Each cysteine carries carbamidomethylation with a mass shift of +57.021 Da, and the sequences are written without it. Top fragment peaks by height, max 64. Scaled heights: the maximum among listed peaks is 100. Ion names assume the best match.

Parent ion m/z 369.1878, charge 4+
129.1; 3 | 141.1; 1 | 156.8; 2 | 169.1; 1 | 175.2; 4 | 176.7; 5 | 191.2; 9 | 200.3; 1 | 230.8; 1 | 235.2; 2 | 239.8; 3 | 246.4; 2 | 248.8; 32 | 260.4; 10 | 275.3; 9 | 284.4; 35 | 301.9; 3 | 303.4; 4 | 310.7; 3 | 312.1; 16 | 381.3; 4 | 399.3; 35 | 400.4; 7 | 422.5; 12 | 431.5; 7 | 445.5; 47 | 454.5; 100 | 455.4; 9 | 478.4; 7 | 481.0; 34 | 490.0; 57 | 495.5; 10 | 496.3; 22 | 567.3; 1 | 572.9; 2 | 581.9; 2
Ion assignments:
175.2 y1 +R
312.1 y2 +H
156.8 y2++
399.3 y3 +S
496.3 y4 +P
248.8 y4++
284.4 y5++ +A
260.4 b4++
310.7 b5++ +T
454.5 b8++ +N[Deamidated]GD
490.0 b9++ +A
381.3 y3-H2O
445.5 b8-H2O++
481.0 b9-H2O++
129.1 a1
400.4 y3 isotope
Best match: RKPHTN[Deamidated]GDAPSHR 90%
Mods: deamidation on N6
Chemical formula: C60H96N24O20
Precursor error: -0.8 ppm
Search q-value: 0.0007
From protein: TBC1 domain family member 15 (TBC1D15, Q8TC07)
Position in protein: 108-120

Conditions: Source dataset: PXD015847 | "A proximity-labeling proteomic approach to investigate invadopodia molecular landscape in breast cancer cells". organism=Homo sapiens. Sample conditions: strain: MDA-MB-231; material: cells; extract: avidin pulldown of biotinylated proteins. The proteins underwent trypsin digestion. The mass spectrometer was LTQ Orbitrap Velos. Fragment masses are of low resolution, good to about 0.5 m/z.